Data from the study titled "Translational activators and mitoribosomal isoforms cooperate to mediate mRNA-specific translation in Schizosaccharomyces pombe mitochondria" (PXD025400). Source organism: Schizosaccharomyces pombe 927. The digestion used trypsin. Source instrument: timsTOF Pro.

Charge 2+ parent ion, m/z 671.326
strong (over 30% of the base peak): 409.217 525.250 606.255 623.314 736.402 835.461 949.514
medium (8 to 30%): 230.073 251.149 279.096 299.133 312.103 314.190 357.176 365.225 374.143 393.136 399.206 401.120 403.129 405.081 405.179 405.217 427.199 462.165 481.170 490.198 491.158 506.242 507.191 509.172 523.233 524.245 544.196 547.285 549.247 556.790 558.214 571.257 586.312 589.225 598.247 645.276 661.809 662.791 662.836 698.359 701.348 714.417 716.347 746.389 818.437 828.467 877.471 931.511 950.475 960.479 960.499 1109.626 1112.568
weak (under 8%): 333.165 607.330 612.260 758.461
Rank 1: DNYNVLVDYAR
Conf.: 99%
Elemental formula: C59H88N16O20 | Calculated mass: 1340.6361 Da | Explained intensity: 53% | Backbone bonds with an ion: 7 of 10 | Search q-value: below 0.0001 | Protein match: Conserved oligomeric Golgi complex subunit 8 (cog8, Q96WW5) | Order not fixed by the main ion series: D1-N2, Y9-R11
Identified fragments: 409.22 y3, 524.25 y4, 623.31 y5, 736.40 y6, 835.46 y7, 949.51 y8, 1112.57 y9, 556.79 y9++, 230.07 b2, 393.14 b3, 507.19 b4, 606.26 b5, 506.24 y4-H2O, 818.44 y7-NH3, 931.51 y8-H2O, 589.23 b5-NH3, 279.10 int. DY